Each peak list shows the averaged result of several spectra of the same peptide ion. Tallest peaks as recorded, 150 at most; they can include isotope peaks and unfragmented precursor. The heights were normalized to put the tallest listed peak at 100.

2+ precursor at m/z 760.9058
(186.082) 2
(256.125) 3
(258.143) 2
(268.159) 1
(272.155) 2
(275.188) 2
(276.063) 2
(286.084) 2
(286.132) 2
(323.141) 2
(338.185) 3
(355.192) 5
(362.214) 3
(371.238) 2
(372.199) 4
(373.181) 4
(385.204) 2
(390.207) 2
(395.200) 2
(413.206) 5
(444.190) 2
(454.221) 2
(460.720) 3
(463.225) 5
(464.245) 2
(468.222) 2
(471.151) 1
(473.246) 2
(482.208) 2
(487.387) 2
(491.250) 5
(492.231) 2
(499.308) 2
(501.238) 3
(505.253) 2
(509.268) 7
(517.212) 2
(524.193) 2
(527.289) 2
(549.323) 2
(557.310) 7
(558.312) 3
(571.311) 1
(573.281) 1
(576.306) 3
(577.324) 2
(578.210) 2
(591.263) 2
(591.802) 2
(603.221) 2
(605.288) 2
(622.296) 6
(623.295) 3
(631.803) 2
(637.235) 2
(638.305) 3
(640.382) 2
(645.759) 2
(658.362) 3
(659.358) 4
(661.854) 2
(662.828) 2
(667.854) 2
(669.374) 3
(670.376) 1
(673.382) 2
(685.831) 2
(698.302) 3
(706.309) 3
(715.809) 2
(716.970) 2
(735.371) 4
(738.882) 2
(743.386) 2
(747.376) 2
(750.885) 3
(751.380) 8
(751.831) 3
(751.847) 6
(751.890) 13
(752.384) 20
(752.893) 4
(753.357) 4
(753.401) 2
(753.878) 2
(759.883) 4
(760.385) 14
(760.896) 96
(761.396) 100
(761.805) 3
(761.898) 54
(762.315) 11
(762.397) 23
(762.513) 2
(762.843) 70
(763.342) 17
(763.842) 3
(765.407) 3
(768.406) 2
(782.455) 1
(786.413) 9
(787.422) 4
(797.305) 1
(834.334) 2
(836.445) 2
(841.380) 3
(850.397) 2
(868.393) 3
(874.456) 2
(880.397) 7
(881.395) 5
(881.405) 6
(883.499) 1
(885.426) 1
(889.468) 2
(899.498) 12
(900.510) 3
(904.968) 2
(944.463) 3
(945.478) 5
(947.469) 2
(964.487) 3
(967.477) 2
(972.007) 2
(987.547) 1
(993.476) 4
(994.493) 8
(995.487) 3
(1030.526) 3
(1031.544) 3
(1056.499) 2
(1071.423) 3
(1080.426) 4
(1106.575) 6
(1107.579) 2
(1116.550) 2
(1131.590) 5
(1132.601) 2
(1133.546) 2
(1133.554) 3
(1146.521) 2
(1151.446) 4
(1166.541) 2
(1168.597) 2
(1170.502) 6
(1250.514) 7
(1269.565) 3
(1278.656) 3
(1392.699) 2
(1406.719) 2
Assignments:
mz,ion
371.238,y3
557.310,y4
658.362,y5
786.413,y6
899.498,y7
1030.526,y8
1131.590,y9
1278.656,y10
1392.699,y11
390.207,b3
491.250,b4
622.296,b5
735.371,b6
964.487,b8
768.406,y6-18
385.204,y6-17(2+)
372.199,b3-18
373.181,b3-17
473.246,b4-18
605.288,b5-17
947.469,b8-17
1133.546,b9-17
362.214,a3
751.890,prec-18(2+)
752.384,prec-17(2+)
760.896,prec(2+)
558.312,y4 13C
623.295,b5 13C
752.893,prec-17(2+) 13C
753.401,prec-17(2+) 13C2
761.396,prec(2+) 13C
761.898,prec(2+) 13C2
762.397,prec(2+) 13C3
787.422,y6 13C
900.510,y7 13C
1031.544,y8 13C
1132.601,y9 13C
ID: KNFTMLQTWPVR
Confidence: 0.99
Modifications: none | Elemental formula: C70H109N19O17S | Calculated mass: 1519.7970 Da | Share of listed intensity explained: 51%

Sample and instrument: Species of origin: Zea mays. Spectra were acquired by CID fragmentation.